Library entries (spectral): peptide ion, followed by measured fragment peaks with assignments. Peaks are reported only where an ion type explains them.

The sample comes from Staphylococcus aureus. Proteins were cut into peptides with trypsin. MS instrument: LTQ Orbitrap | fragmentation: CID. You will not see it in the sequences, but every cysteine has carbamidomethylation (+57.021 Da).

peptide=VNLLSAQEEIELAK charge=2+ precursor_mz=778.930
327.203 13 b3
460.278 10 y4
672.376 17 y12²⁺
702.405 11 y6
769.931 12 parent-H2O²⁺
770.423 16 parent-NH3²⁺
831.447 14 y7
959.503 24 y8
1030.540 32 y9
1097.585 10 b10
1117.575 100 y10
1230.659 35 y11
1343.738 9 y12
1393.723 10 b13-NH3
1410.749 9 b13
ID confidence: very high, 99%

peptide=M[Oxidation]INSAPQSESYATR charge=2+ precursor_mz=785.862
233.132 1 a2
261.127 2 b2
276.168 1 y2
347.205 2 y3
375.170 5 b3
444.192 1 b4-H2O
462.203 3 b4
469.241 2 b5-CH4SO
505.246 2 a5
510.268 3 y4
515.229 11 b5-H2O
533.240 10 b5
597.301 6 y5
655.804 1 y12²⁺
726.343 2 y6
753.864 5 parent-CH4SO²⁺
758.352 1 b7
776.859 13 parent-H2O²⁺
813.377 4 y7
957.407 1 b9-NH3
974.425 4 b9
1020.480 1 y9-H2O
1038.486 100 y9
1061.460 1 b10
1109.523 9 y10
1196.555 8 y11
1224.524 3 b11
1293.578 1 y12-NH3
1295.561 2 b12
1310.599 10 y12
1396.605 3 b13
ID confidence: very high, 99%